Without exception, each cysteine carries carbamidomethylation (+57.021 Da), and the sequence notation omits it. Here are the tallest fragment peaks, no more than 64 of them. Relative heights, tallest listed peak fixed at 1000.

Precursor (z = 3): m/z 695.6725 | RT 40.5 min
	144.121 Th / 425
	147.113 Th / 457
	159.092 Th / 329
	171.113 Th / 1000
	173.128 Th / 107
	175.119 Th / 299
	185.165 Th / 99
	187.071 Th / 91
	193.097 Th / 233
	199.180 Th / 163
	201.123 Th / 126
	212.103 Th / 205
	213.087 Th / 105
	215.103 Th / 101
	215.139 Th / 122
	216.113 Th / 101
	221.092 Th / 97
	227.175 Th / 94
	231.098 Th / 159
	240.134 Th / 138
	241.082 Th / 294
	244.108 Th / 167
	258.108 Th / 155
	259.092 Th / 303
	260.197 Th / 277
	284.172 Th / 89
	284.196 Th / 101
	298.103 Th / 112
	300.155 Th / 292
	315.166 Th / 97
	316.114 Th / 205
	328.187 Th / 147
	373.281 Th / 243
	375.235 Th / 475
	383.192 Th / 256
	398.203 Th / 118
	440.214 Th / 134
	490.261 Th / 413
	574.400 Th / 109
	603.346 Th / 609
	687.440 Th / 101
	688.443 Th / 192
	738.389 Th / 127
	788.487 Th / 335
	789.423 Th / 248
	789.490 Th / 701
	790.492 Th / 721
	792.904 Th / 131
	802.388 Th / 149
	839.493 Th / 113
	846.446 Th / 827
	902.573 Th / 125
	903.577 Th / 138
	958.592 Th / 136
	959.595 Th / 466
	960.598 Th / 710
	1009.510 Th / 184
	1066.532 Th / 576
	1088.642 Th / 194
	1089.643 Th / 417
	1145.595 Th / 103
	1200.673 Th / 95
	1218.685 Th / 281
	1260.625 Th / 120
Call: QKEQFSDGVGYGWIDSLR, fairly high, 90%
Calculated monoisotopic mass: 2083.9963 Da
Precursor error: -0.3 ppm
Organism: Aliivibrio salmonicida
Measured neutral mass: 2083.996 Da
Residues the ladder does not order: Q1-V9, S16-L17
Fragment annotation: y7+ at 846.446, y5+ at 603.346, y9+ at 1066.532, y3+ at 375.235, y4+ at 490.261, W immonium at 159.092, y1+ at 175.119, y6+ at 789.423, y8+ at 1009.510, b2-NH3+ at 240.134

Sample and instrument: The biological source of the sample is Aliivibrio salmonicida LFI1238. The sample: strain: LFI1238; medium: minimal medium with 1% beta-chitin as sole carbon source; time: mid-exponential phase. Cleaved with trypsin. Instrument used: Q Exactive. Fragmentation used: HCD.